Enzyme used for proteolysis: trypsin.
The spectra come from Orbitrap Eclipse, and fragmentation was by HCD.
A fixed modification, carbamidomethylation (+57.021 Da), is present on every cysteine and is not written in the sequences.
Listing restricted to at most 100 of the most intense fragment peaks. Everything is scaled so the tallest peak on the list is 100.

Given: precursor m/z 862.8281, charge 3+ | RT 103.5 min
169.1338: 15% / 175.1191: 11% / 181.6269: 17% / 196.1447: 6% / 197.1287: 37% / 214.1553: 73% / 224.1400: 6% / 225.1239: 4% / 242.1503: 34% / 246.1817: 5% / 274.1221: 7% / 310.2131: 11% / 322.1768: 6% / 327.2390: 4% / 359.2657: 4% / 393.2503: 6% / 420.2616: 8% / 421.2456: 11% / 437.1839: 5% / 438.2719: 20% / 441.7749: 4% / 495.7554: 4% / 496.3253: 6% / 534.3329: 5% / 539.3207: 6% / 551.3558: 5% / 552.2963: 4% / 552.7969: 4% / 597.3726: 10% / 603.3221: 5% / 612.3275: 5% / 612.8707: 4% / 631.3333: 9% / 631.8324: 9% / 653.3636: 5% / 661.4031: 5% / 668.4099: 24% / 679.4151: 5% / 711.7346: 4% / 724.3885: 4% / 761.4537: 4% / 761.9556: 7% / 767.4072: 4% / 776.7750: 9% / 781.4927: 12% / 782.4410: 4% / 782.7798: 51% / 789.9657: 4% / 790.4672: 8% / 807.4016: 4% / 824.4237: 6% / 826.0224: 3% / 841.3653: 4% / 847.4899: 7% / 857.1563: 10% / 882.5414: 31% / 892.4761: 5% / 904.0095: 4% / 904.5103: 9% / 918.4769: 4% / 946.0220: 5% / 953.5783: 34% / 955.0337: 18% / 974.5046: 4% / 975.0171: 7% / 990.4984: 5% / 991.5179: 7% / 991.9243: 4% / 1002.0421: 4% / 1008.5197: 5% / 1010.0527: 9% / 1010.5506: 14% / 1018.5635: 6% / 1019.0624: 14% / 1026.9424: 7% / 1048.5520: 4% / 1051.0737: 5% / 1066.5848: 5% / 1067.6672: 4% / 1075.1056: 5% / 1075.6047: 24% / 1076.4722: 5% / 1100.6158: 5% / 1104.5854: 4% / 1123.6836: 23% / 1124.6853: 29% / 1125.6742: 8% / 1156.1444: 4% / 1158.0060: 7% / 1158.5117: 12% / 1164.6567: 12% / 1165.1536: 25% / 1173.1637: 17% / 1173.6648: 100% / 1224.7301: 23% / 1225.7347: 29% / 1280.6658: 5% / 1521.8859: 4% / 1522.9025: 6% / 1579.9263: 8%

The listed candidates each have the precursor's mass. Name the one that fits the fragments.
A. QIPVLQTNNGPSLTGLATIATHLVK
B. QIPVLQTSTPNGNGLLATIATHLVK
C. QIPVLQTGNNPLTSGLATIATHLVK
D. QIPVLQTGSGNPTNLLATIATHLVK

A

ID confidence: 0.99
Peak annotations: 214.1553 a2; 197.1287 internal PV; 242.1503 b2; 953.5783 y9; 882.5414 y8; 1225.7347 y12 13C; 1124.6853 y11 13C; 1165.1536 y23-NH3(2+) 13C; 668.4099 y6; 1224.7301 y12; 1123.6836 y11; 438.2719 b4; 1173.1637 y23(2+); 169.1338 internal PV-CO; 1010.5506 y20-NH3(2+) 13C; 1164.6567 y23-NH3(2+); 781.4927 y7; 421.2456 b4-NH3; 310.2131 internal IPV; 597.3726 y5; 857.1563 p-NH3(3+); 1010.0527 y20-NH3(2+); 904.5103 y18(2+) 13C; 420.2616 b4-H2O; 991.5179 b9-NH3; 761.9556 y15(2+) 13C; 539.3207 internal PVLQT; 224.1400 b2-H2O; 496.3253 y4; 1018.5635 y20(2+); 322.1768 b3-NH3; 661.4031 b6-H2O; 1075.1056 y21(2+); 679.4151 b6; 1066.5848 y21-NH3(2+); 551.3558 b5; 246.1817 y2; 946.0220 y19-NH3(2+); 534.3329 b5-NH3; 653.3636 internal PVLQTN; 782.4410 y23(3+); 904.0095 y18(2+); 612.8707 y12(2+); 1048.5520 b10-NH3; 225.1239 b2-NH3; 359.2657 y3; 789.9657 y16(2+); 761.4537 y15(2+); 441.7749 y8(2+)